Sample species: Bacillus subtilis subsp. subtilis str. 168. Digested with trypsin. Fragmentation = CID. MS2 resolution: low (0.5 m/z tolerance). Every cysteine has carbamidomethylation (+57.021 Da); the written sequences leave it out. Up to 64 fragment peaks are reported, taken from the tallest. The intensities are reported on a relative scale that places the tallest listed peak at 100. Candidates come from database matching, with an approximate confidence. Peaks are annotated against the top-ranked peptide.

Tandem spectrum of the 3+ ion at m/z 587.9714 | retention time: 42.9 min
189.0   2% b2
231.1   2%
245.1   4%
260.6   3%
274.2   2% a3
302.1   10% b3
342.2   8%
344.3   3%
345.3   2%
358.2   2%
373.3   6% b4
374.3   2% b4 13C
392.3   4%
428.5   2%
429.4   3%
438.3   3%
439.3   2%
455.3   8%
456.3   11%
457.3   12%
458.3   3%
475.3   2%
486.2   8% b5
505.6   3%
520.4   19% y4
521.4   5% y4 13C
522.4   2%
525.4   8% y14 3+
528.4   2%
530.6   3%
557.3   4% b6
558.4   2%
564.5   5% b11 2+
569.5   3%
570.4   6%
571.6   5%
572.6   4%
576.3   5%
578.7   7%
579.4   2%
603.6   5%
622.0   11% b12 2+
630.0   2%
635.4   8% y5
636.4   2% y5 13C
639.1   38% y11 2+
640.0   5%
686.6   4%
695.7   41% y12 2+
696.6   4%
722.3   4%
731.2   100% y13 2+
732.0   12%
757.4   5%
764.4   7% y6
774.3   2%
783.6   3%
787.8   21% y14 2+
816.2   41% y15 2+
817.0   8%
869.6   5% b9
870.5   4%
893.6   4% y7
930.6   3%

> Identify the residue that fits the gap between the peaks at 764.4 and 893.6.
Delta = 129.2; match: glutamate (E) (residue mass 129.0).

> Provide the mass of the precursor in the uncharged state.
1760.892 Da, the result of (m/z minus 1.00728) times 3.

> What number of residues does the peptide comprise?
16 residues long.

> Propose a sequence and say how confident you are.
* MGIALAKLAEEDPTFR, probability 90%